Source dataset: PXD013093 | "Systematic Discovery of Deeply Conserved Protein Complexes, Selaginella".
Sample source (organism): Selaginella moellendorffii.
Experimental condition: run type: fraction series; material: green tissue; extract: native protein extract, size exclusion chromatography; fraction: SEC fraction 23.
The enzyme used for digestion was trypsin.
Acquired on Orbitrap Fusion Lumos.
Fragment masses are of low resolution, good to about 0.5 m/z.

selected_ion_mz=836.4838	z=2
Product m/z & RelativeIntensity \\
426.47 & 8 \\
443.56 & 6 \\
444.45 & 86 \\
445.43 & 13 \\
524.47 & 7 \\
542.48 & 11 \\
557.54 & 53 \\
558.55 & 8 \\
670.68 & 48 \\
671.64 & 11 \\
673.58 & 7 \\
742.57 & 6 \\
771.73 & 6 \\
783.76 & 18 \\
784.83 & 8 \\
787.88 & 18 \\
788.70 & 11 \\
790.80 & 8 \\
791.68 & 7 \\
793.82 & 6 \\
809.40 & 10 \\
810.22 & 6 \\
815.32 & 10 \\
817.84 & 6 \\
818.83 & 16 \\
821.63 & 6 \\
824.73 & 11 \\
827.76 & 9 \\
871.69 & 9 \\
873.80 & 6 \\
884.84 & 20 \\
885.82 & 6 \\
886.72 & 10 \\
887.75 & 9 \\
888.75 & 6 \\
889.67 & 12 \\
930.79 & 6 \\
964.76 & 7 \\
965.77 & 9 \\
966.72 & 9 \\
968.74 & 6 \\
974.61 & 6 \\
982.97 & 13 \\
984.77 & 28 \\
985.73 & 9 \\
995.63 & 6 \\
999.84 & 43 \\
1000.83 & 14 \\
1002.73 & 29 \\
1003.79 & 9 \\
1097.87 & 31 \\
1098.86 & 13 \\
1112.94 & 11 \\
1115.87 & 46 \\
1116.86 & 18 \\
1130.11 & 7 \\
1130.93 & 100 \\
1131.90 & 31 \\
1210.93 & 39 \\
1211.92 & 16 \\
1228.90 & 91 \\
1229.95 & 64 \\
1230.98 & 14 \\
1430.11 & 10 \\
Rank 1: LESLVMDTIILPTVK, probability 0.99
Modifications: none | Elemental formula: C76H134N16O23S | Mass error: +0.1 ppm | Backbone bonds with an ion: 9 of 14 | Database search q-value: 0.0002
Peak labels: 426.47 = y4-H2O or b4-NH3, 443.56 = b4, 444.45 = y4, 445.43 = y4 13C, 524.47 = b5-H2O, 542.48 = b5, 557.54 = y5, 558.55 = y5 13C, 670.68 = y6, 671.64 = y6 13C, 673.58 = b6, 783.76 = y7, 784.83 = y7 13C, 827.76 = prec-H2O^2+, 871.69 = b8-H2O, 884.84 = y8, 885.82 = y8 13C, 889.67 = b8, 984.77 = b9-H2O, 985.73 = b9-H2O 13C, 999.84 = y9, 1000.83 = y9 13C, 1002.73 = b9, 1003.79 = b9 13C, 1097.87 = b10-H2O, 1098.86 = b10-H2O 13C, 1112.94 = y10-H2O, 1115.87 = b10, 1116.86 = b10 13C, 1130.93 = y10, 1131.90 = y10 13C, 1210.93 = b11-H2O, 1228.90 = b11, 1229.95 = y11, 1230.98 = y11 13C, 1430.11 = y13